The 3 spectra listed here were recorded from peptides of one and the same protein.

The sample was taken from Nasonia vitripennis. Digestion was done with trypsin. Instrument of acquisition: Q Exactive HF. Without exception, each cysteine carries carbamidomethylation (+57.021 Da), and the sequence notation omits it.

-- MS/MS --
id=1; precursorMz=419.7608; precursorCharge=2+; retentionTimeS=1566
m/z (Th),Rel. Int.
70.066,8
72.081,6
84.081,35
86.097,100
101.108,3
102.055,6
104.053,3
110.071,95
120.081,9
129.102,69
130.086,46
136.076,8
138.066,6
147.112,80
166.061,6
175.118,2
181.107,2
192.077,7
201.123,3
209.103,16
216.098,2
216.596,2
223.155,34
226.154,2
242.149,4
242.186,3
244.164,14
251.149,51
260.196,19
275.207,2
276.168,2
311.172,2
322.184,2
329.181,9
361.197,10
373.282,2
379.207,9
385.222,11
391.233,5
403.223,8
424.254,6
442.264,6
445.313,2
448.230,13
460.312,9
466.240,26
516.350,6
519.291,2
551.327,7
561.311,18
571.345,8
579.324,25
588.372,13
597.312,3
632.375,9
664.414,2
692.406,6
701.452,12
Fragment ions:
147.112: y1 +K
260.196: y2 +L
373.282: y3 +L
460.312: y4 +S
588.372: y5 +Q
701.452: y6 +L
251.149: b2 +HL
379.207: b3 +Q
466.240: b4 +S
579.324: b5 +L
692.406: b6 +L
129.102: y1-H2O
130.086: y1-NH3
242.186: y2-H2O
571.345: y5-NH3
361.197: b3-H2O
448.230: b4-H2O
561.311: b5-H2O
223.155: a2
551.327: a5
664.414: a6
201.123: internal SL
216.098: internal QS
242.149: internal LQ
311.172: internal LQS-H2O
329.181: internal LQS
442.264: internal LQSL
84.081: immonium K-NH3
86.097: immonium L/I
101.108: immonium K
110.071: immonium H
Best hit: HLQSLLK
Chance of being right: 0.99

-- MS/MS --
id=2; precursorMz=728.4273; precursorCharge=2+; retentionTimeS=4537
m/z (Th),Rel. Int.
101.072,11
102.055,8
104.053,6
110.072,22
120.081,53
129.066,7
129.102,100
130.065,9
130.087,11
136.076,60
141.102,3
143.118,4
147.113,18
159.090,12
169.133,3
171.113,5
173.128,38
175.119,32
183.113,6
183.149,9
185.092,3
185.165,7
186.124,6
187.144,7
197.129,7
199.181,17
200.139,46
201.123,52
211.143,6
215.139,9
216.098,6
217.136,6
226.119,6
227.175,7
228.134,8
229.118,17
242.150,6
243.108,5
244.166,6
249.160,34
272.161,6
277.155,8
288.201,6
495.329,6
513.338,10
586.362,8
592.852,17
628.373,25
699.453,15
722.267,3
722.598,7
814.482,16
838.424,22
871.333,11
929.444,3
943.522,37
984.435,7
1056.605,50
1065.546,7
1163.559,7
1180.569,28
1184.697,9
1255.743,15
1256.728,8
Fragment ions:
175.119: y1 +R
288.201: y2 +L
586.362: y5 +ANI
699.453: y6 +L
814.482: y7 +D
943.522: y8 +E
1056.605: y9 +L
1184.697: y10 +K
592.852: y10++
1255.743: y11 +A
628.373: y11++
201.123: b2 +TV
272.161: b3 +A
513.338: b5 +KL
183.113: b2-H2O
495.329: b5-H2O
173.128: a2
244.166: a3
102.055: immonium E
Best hit: TVAKLEDLANILR
Chance of being right: 0.99

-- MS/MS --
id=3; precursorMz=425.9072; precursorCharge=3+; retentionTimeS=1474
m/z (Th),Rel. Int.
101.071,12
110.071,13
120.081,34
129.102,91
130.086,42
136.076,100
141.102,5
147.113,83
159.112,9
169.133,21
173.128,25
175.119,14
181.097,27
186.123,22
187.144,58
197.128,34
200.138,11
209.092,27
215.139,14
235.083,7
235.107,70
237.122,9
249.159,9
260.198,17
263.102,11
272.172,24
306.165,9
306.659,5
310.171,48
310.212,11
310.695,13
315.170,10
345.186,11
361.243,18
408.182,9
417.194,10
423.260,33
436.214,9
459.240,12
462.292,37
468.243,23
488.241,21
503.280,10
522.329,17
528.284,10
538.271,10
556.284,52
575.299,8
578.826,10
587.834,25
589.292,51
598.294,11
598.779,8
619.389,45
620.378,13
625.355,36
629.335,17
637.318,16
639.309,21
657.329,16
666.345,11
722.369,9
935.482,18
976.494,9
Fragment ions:
147.113: y1 +K
310.171: y2 +Y
423.260: y3 +I
522.329: y4 +V
619.389: y5 +P
587.834: y10++
345.186: b3 +TSR
556.284: b5 +PN
657.329: b6 +T
129.102: y1-H2O
130.086: y1-NH3
578.826: y10-H2O++
538.271: b5-H2O
639.309: b6-H2O
629.335: a6
310.212: internal PVI
136.076: immonium Y
Best hit: TSRPNTPVIYK
Chance of being right: 0.99

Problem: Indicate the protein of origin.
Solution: transketolase (100115215, A0A7M7G1J0).

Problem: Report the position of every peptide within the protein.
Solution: TVAKLEDLANILR (11-23), HLQSLLK (276-282), TSRPNTPVIYK (477-487).

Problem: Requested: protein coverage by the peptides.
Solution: Covered: 31 of 627 residues = 5%.